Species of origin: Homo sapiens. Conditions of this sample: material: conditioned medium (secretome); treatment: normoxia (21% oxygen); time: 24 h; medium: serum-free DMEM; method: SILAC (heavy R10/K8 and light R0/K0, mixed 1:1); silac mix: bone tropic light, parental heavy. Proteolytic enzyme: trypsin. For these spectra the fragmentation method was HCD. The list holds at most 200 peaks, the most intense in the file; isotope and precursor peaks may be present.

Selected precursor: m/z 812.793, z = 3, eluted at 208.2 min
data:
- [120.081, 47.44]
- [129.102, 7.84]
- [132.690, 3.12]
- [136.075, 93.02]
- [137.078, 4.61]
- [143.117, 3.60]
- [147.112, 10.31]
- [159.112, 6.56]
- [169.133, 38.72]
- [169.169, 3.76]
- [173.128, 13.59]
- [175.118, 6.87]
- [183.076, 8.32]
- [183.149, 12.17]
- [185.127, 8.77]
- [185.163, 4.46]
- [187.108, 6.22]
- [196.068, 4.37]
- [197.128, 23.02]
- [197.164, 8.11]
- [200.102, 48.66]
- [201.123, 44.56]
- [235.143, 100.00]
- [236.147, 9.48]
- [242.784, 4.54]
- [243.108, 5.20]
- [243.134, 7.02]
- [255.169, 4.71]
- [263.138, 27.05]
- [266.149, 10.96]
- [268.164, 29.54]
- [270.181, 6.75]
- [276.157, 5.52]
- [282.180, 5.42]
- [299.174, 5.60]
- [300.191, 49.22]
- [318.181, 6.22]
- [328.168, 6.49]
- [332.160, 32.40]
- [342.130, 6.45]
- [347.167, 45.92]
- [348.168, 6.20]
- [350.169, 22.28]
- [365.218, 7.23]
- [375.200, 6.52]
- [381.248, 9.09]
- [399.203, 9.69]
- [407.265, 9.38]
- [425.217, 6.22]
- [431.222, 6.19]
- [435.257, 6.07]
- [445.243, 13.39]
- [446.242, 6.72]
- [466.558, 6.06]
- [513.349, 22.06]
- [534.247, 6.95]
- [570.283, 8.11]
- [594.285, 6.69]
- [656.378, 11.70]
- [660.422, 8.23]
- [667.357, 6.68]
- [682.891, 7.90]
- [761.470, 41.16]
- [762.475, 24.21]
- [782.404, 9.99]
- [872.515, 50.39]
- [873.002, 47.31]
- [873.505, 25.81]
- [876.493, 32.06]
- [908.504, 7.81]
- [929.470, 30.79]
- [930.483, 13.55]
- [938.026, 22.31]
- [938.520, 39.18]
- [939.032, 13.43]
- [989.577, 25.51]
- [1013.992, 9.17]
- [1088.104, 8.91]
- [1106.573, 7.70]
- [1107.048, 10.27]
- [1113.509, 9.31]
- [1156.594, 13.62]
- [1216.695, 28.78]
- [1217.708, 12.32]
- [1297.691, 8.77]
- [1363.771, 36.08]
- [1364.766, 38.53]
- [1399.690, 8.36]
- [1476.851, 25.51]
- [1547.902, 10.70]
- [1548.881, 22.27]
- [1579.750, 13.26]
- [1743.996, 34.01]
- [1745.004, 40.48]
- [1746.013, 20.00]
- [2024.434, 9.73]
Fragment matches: y1 (147.112); y4 (513.349); y5 (660.422); y6 (761.470); y7 (876.493); y8 (989.577); y10 (1216.695); y11 (1363.771); y12 (1476.851); y13 (1547.902); y15 (1743.996); y15++ (872.515); y16++ (938.026); b2 (263.138); b3 (350.169); y1-H2O (129.102); b3-H2O (332.160); b4-H2O (445.243); a2 (235.143); int VS-CO (159.112); int PV-CO (169.133); int SL-CO (173.128); int AL (185.127); int VS (187.108); int PV (197.128); int SL (201.123); int PVA (268.164); int VSL-H2O (282.180); int VSL (300.191); int VMP (328.168); int LFN (375.200); int PVAL (381.248); int MPVA (399.203); imm. F (120.081); imm. Y (136.075); imm. Y 13C (137.078); a2 13C (236.147); b4-H2O 13C (446.242); y6 13C (762.475); y16++ 13C (938.520); y10 13C (1217.708); y11 13C (1364.766); y15 13C (1745.004); y15 13C2 (1746.013)
Call: YVSLVMPVALFNLIDTFPLRK
Chance of being right: 99%
Modified residues: none
Matched intensity: 66%
Bonds covered: 14 of 20
Observed mass: 2435.357 Da